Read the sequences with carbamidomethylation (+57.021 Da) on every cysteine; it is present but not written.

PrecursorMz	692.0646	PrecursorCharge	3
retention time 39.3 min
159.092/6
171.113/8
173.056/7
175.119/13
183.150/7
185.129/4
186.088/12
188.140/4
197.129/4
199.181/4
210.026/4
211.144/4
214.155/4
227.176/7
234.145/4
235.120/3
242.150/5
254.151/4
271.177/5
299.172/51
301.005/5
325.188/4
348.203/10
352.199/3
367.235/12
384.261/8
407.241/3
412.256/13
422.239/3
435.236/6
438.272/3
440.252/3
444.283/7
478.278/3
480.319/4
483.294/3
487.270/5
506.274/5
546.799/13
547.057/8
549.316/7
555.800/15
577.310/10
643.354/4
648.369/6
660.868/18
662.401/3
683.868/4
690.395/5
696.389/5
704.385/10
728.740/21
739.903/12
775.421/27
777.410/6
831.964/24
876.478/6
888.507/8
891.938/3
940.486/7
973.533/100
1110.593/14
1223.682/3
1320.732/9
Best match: IGQLLAASPLHPVETATTVR (prob. 99%)
Monoisotopic mass: 2073.1582 Da; Precursor error: +6.6 ppm; Explained intensity: 73%; Bond coverage: 14 of 19; Protein match: YCII-related domain-containing protein (NITINOP_1533, A0A0S4KPZ8); Position in protein: 39-58; Precursor neutral mass: 2073.172 Da; Residues the ladder does not order: I1-G2, T15-V19
Peaks accounted for:
171.113  b2
175.119  y1
183.150  int(PL-CO)
185.129  int(LA)
186.088  int(GQ)
197.129  int(PV)
199.181  int(LL-CO)
211.144  int(PL)
214.155  int(QL-CO)
227.176  int(LL)
235.120  int(HP)
242.150  int(QL)
271.177  a3
299.172  b3
348.203  int(PLH)
384.261  a4
412.256  b4
435.236  int(SPLH)
487.270  y9(2+)
546.799  y10-H2O(2+)
555.800  y10(2+)
648.369  y6
660.868  y12(2+)
704.385  y13(2+)
739.903  y14(2+)
775.421  y15(2+)
777.410  y7
831.964  y16(2+)
876.478  y8
888.507  y17(2+)
973.533  y9
1110.593  y10
1223.682  y11
1320.732  y12

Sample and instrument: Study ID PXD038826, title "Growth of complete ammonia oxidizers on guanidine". The sample under study is from Candidatus Nitrospira inopinata. Proteins were proteolysed with trypsin. For these measurements the instrument was Q Exactive HF and fragmentation was done by HCD.